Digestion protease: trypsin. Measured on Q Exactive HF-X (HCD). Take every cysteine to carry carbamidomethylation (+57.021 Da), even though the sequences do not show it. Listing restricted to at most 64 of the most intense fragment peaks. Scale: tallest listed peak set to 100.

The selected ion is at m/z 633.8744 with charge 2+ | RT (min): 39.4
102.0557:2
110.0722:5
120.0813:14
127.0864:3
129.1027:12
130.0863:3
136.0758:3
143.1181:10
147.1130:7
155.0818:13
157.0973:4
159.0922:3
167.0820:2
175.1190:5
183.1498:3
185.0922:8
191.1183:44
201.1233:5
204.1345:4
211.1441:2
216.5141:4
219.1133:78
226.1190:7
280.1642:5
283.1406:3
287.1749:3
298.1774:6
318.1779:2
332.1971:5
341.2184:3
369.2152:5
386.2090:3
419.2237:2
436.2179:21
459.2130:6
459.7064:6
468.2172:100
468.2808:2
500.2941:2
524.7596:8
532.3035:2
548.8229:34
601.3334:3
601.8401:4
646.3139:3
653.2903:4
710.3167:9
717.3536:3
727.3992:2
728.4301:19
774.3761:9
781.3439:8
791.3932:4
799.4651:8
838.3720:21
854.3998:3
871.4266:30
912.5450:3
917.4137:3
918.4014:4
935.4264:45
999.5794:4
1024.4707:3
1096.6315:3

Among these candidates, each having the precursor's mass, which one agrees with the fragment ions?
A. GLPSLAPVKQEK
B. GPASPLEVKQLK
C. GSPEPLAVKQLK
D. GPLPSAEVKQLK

GLPSLAPVKQEK, listed as A. Tally of matched b and y ions: 10 for A, 3 for B, 2 for C and 4 for D.

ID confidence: 0.99
Fragment annotation: imm. E (102.0557), y1-H2O (129.1027), y1-NH3 (130.0863), a2 (143.1181), y1 (147.1130), b5 (468.2808), y9 2+ (500.2941), y4 (532.3035), y10 2+ (548.8229), y6 (728.4301), y7 (799.4651), y8 (912.5450), y9 (999.5794), y10 (1096.6315)
Probably mixed in: AFLPGAGSM[Oxidation]TNGK (2+, m/z 633.81): y2 (204.1345), b2 (219.1133), y3 (318.1779), b3 (332.1971), y4 (419.2237), y6 (653.2903), y7 (710.3167), y8 (781.3439), y9 (838.3720), y10 (935.4264)